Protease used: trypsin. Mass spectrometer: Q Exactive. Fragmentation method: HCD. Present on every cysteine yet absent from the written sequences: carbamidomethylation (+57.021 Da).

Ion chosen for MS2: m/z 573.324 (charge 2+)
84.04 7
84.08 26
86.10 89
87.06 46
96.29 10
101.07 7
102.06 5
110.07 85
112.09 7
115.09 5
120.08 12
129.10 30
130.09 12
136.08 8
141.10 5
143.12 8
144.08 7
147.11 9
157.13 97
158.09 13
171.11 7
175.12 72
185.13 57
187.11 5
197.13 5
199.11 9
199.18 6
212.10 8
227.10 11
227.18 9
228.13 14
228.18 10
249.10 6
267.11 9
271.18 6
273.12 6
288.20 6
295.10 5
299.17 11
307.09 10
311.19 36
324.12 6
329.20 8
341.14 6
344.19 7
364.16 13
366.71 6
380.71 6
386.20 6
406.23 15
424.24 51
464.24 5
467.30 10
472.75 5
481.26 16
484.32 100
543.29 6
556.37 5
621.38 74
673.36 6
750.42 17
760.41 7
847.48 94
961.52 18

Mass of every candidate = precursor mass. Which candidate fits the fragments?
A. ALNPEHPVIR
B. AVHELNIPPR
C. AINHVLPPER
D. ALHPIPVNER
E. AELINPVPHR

A.

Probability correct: 0.99
Ions assigned:
mz,ion
84.04,E-H2O immonium
86.10,L/I immonium
87.06,N immonium
102.06,E immonium
110.07,H immonium
112.09,R-NH3 immonium
157.13,a2
158.09,y1-NH3
175.12,y1
185.13,b2
197.13,PV internal
199.11,PE-CO internal
212.10,NP internal
227.10,PE internal
228.13,LN internal
249.10,EH-H2O internal
267.11,EH internal
271.18,a3
288.20,y2
299.17,b3
311.19,y5++
341.14,NPE internal
364.16,PEH internal
366.71,y6-H2O++
424.24,y7++
467.30,y4-NH3
472.75,y8-NH3++
481.26,y8++
484.32,y4
621.38,y5
673.36,PEHPVI internal
750.42,y6
847.48,y7
961.52,y8